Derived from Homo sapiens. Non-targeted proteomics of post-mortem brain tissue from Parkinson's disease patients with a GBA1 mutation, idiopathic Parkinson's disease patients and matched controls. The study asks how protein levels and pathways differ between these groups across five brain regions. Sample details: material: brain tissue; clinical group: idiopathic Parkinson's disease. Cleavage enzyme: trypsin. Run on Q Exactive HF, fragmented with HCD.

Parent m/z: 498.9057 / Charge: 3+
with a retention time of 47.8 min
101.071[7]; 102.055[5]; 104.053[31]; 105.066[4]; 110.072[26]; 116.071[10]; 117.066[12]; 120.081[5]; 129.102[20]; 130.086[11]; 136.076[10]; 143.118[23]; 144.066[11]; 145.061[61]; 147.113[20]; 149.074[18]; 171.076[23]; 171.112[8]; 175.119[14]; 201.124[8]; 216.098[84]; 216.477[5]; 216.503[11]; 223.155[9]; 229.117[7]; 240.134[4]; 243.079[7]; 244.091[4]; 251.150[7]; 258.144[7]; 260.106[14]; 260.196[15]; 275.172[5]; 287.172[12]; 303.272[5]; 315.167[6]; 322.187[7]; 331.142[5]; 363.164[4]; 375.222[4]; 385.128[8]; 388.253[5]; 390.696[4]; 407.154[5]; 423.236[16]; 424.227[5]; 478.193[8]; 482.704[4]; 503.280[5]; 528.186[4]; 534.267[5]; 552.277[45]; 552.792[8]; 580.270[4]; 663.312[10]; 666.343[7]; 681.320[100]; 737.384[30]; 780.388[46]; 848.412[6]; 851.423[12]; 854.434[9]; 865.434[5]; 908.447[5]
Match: [+42.0106]-TSC[+57.0215]HIAEEHIQK [good]
Chemical formula: C62H99N19O22S
Theoretical neutral mass: 1493.6933 Da
Backbone bonds with an ion: 7 of 11
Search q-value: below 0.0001
From protein: Aspartoacylase (ASPA, P45381)
Protein's organism: Homo sapiens
Residues the ladder does not order: S2-C3, A6-H9
Peak identities: 147.11 y1 | 275.17 y2 | 388.25 y3 | 854.43 y7 | 552.79 y9(2+) | 144.07 b1 | 528.19 b4 | 129.10 y1-18 | 130.09 y1-17 | 258.14 y2-17 | 116.07 a1 | 101.07 immonium Q | 102.06 immonium E | 110.07 immonium H